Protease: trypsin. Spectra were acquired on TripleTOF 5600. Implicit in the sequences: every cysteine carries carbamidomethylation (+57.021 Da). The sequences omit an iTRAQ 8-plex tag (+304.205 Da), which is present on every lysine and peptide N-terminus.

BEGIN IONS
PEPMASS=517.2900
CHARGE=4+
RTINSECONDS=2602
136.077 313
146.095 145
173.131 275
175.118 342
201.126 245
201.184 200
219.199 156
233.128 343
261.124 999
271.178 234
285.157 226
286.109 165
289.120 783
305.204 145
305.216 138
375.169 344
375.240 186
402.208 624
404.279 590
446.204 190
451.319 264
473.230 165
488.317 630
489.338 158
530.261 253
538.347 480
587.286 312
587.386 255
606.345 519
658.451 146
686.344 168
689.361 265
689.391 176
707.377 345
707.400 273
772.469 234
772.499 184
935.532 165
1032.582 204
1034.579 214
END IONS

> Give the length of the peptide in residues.
A total of 16 residues.

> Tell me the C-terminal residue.
Arginine (R).

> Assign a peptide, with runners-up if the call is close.
VSDTVVEPYNAVLSLR
How sure: 99%

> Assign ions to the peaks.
[(175.118, "y1 +R"), (375.240, "y3 +SL"), (488.317, "y4 +L"), (587.386, "y5 +V"), (772.469, "y7 +NA"), (935.532, "y8 +Y"), (1032.582, "y9 +P"), (404.279, "b1 +V"), (606.345, "b3 +SD"), (707.377, "b4 +T"), (1034.579, "b7 +VVE"), (271.178, "y2-NH3"), (285.157, "int NAV"), (446.204, "int PYNA"), (136.077, "Imm-Y")]

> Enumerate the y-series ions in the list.
y1, y3, y4, y5, y7, y8 and y9.